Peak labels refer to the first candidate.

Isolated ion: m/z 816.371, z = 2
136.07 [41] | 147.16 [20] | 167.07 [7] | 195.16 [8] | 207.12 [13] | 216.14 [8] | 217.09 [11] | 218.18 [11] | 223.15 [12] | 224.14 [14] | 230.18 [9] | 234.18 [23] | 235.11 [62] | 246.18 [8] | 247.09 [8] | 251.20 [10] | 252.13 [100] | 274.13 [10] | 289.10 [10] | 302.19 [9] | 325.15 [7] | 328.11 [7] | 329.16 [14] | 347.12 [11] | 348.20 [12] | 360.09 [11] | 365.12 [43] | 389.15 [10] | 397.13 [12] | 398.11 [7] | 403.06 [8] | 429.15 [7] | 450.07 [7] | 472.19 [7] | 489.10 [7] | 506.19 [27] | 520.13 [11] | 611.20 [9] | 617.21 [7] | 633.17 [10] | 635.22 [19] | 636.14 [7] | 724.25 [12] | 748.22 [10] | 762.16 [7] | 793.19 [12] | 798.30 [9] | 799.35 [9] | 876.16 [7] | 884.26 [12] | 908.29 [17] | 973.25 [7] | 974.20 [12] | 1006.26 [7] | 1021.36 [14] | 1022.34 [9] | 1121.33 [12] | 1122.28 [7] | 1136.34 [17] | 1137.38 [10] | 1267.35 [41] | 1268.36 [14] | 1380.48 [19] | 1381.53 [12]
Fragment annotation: 147.16 [y1], 506.19 [y4], 635.22 [y5], 748.22 [y6], 908.29 [y7], 1021.36 [y8], 1136.34 [y9], 1267.35 [y10], 1380.48 [y11], 252.13 [b2], 365.12 [b3], 611.20 [b5], 724.25 [b6], 884.26 [b7], 328.11 [y3-H2O], 329.16 [y3-NH3], 489.10 [y4-NH3], 617.21 [y5-H2O], 235.11 [b2-NH3], 347.12 [b3-H2O], 348.20 [b3-NH3], 224.14 [a2], 636.14 [y5 13C], 1022.34 [y8 13C], 1137.38 [y9 13C], 1268.36 [y10 13C], 1381.53 [y11 13C]
Sequence: NHIMDLC[+57.0215]IEC[+57.0215]QAK
Certainty: high
Other possibilities: none in contention
Modified residues: carbamidomethylation on C7 and carbamidomethylation on C10 | Calculated monoisotopic mass: 1630.7266 Da | Matched intensity: 59%

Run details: Taxonomy: Plasmodium berghei anka. The sample: strain: ANKA; extract: anti-HA co-immunoprecipitation. Fragments were measured at unit resolution, so match them within 0.5 m/z.